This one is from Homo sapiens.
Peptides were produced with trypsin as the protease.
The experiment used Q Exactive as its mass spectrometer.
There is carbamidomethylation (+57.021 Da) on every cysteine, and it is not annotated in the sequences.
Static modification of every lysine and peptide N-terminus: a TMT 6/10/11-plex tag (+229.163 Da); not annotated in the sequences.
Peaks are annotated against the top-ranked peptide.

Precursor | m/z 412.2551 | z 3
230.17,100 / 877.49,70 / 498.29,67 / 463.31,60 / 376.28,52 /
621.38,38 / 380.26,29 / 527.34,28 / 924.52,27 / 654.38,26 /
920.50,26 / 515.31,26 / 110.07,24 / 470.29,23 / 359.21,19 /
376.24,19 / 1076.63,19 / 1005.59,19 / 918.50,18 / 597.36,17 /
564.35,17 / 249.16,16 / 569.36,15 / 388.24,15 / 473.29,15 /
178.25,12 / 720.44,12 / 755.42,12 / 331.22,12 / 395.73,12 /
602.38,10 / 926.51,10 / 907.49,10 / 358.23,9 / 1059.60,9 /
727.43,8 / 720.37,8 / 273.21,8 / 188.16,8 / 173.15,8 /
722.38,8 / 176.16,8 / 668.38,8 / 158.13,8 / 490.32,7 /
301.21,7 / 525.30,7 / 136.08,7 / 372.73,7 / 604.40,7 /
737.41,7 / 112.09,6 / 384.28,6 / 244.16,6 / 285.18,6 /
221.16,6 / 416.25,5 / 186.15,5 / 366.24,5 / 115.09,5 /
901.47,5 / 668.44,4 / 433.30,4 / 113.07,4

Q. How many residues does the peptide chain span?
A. Residue count: 7.

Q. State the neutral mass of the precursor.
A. Neutral mass = 3 × (m/z − 1.00728) = 1233.743 Da.

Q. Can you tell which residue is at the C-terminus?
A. The residue is lysine (K).

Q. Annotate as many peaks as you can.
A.
y1 +K 376.28
y2 +S 463.31
y3 +T 564.35
y4 +G 621.38
y5 +V 720.44
b1 +E 359.21
b2 +R 515.31
b2-NH3 498.29
b2-H2O++ 249.16
b3-NH3 597.36
b4-NH3 654.38
b5-NH3 755.42
a1 331.22
immonium R-NH3 112.09
cleaved tag 230.17

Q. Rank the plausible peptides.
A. ERVGTSK
Posterior probability: 0.99